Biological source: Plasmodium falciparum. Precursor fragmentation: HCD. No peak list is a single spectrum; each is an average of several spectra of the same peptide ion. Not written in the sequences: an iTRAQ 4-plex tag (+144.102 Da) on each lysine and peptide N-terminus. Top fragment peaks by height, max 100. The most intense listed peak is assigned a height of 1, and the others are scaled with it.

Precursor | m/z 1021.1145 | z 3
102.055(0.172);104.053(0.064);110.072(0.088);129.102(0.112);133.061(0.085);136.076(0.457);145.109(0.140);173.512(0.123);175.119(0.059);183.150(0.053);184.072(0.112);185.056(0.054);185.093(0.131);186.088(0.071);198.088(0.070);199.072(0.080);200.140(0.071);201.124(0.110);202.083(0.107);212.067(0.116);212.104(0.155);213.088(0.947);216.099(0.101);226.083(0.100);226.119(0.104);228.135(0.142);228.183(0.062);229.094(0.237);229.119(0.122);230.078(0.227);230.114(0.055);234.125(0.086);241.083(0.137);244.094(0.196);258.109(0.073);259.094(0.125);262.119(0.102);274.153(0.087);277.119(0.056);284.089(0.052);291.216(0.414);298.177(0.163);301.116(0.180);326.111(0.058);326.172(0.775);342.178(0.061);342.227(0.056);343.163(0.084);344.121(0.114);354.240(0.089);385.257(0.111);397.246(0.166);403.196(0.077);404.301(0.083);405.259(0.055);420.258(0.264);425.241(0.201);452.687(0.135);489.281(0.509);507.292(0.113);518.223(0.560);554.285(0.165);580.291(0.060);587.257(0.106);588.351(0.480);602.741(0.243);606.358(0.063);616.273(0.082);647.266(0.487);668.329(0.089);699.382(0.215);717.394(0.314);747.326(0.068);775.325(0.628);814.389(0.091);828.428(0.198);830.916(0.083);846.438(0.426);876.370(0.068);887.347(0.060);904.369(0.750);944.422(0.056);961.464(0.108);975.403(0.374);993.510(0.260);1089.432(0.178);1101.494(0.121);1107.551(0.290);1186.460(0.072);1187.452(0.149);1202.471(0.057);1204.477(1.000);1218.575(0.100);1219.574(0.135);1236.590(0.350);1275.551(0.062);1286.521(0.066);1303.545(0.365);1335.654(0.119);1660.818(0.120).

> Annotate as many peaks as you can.
b9 1204.48, internal PD 213.09, internal PDL 326.17, b6 904.37, b5 775.33, b3 518.22, y3-H3PO4 489.28, b4 647.27, y4-H3PO4 588.35, y6-H3PO4 846.44, b7 975.40, b10 1303.55, y9-H3PO4 1236.59, y5-H3PO4 717.39, y8-H3PO4 1107.55, y2 420.26, y7-H3PO4 993.51, internal ND 230.08, internal VPDL 425.24, internal EN 244.09, internal AND 301.12, E immonium 102.06, internal PDLVE 554.29, b9-NH3 1187.45, cleaved tag 145.11, internal EE-H2O 241.08, internal PD-CO 185.09, internal EE 259.09, internal DL 229.12, y13-H3PO4 1660.82, y10-H3PO4 1335.65, internal DL-CO 201.12, internal ND-CO 202.08, y3 587.26, internal NF 262.12, internal EN-CO 216.10, internal EN-H2O 226.08, internal PDLVEN 668.33, b1 274.15, internal NF-CO 234.13, internal VEN 343.16, y13-H3PO4++ 830.92, b2 403.20, internal EQ 258.11, b9-H2O 1186.46, internal AN 186.09, a6 876.37, a5 747.33, b10-NH3 1286.52, a10 1275.55, b6-NH3 887.35, internal FE 277.12, internal EQ-CO 230.11

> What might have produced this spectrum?
EEDEQEANDVPDLVENFEEVS[Phospho]KE (prob. 99%)

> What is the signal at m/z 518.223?
m/z 518.223 represents b3, namely the first 3 residues (EED), charge 1+.

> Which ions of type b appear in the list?
b1, b2, b3, b4, b5, b6, b7, b9 and b10.

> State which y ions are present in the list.
y2 and y3.